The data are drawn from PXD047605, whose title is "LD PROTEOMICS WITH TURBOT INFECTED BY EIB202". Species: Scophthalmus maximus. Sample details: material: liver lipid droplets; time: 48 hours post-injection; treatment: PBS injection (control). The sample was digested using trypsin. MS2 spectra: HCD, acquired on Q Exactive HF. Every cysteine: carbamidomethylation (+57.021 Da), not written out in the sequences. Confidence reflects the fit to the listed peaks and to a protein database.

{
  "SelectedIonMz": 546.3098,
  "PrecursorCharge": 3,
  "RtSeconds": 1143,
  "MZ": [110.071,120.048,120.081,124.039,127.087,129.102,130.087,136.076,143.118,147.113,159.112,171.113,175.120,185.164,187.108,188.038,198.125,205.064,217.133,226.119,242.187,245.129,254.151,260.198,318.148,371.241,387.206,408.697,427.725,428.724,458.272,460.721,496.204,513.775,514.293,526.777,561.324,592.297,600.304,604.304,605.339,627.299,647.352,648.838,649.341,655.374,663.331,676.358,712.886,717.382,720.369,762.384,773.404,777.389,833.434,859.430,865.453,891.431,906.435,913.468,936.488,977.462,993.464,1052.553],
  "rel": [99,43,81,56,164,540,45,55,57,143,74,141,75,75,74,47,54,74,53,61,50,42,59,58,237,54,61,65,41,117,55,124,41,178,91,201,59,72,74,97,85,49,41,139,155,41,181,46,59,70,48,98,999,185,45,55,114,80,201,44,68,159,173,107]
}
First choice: VLKPFPTHITQAER (confidence 0.99)
Error: -1.3 ppm; Explained intensity: 18%; Precursor neutral mass: 1635.908 Da; Peptide ends: one end was not made by the enzyme
Labelled peaks: 175.120 = y1, 604.304 = y5, 717.382 = y6, 427.725 = y7^2+, 1052.553 = y9, 526.777 = y9^2+, 600.304 = y10^2+, 648.838 = y11^2+, 712.886 = y12^2+, 185.164 = a2, 110.071 = H immonium, 120.081 = F immonium, 649.341 = y11^2+ iso1